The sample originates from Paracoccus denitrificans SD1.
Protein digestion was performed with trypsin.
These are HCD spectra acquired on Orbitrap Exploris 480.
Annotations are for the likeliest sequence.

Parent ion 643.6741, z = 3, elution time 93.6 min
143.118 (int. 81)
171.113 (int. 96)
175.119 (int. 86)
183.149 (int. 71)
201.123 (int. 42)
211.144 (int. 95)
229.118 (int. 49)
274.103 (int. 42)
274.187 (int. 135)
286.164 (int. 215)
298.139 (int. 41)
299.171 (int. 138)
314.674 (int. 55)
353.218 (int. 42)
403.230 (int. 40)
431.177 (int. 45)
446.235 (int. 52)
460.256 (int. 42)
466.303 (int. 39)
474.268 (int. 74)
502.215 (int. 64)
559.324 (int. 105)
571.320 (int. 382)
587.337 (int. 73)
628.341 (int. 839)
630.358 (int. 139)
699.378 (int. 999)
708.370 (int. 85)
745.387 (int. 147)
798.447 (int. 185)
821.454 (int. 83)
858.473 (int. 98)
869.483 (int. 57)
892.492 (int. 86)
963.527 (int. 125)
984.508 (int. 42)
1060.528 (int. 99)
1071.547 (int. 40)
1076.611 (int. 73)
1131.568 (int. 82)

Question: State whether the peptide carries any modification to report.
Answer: No modifications to list.

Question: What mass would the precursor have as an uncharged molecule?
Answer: Multiplying (m/z − 1.00728) by 3 gives a neutral mass of 1928.000 Da.

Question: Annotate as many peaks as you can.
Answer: 143.118 (a2); 171.113 (b2); 175.119 (y1); 201.123 (internal-LS); 229.118 (internal-DL); 274.103 (internal-SDA); 274.187 (y2); 286.164 (y5++); 298.139 (internal-PAE); 299.171 (b3); 314.674 (y6++); 403.230 (y3); 431.177 (internal-DLSD); 446.235 (b4); 460.256 (internal-AQFL); 474.268 (y4); 559.324 (b5); 571.320 (y5); 628.341 (y6); 630.358 (b6); 699.378 (y7); 745.387 (b7); 798.447 (y8); 858.473 (b8); 869.483 (y9); 984.508 (y10); 1060.528 (b10); 1071.547 (y11); 1131.568 (b11)

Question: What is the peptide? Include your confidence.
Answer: VAQFLADLSDAVAGPAEVR (prob. 99%)
Likely interfering peptide: LPLAAITSIMTR (2+, m/z 643.88): 211.144 (b2); 466.303 (b5); 708.370 (y6); 821.454 (y7); 892.492 (y8); 963.527 (y9); 1076.611 (y10)